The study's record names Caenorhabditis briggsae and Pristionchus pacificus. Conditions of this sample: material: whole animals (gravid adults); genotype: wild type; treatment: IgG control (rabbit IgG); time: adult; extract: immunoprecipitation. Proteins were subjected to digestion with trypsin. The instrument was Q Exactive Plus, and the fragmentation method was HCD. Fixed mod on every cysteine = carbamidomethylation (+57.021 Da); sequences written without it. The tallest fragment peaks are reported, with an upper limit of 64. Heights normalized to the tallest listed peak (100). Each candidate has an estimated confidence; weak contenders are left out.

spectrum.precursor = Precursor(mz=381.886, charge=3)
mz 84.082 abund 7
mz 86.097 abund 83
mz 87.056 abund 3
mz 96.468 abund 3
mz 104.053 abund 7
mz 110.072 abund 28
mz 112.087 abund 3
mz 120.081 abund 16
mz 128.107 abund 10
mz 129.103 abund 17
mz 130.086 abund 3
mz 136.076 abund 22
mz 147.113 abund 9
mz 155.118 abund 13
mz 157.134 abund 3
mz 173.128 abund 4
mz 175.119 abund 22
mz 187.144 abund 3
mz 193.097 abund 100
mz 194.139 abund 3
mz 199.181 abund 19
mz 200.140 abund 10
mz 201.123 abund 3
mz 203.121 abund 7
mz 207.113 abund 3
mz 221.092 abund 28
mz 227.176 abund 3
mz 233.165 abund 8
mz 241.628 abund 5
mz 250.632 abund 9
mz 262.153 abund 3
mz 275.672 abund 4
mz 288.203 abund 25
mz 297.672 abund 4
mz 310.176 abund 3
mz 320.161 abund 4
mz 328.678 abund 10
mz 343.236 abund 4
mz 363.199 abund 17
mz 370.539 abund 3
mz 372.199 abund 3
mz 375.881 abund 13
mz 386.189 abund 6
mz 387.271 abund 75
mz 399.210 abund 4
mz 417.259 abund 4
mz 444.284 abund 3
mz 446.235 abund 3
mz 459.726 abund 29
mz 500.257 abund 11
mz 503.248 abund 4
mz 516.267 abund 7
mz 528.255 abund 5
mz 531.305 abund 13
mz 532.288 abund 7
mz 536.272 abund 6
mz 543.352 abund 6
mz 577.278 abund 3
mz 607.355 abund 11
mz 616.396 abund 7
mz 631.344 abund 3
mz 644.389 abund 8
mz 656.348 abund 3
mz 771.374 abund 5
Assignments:
m/z 86.097: imm L/I
m/z 87.056: imm N
m/z 110.072: imm H
m/z 112.087: imm R-NH3
m/z 120.081: imm F
m/z 175.119: y1
m/z 241.628: y4-H2O++
m/z 250.632: y4++
m/z 262.153: y2
m/z 363.199: y3
m/z 375.881: precursor-H2O+++
m/z 417.259: b3
m/z 500.257: y4
m/z 531.305: b4
m/z 616.396: a5
m/z 644.389: b5
Candidate: RIFNIHTSR
Estimated confidence: high, 99%
Runners-up: n/a
Mods: none
Molecular formula: C50H82N18O13
Share of listed intensity explained: 32%
Bonds covered: 6 of 8
Precursor neutral mass: 1142.636 Da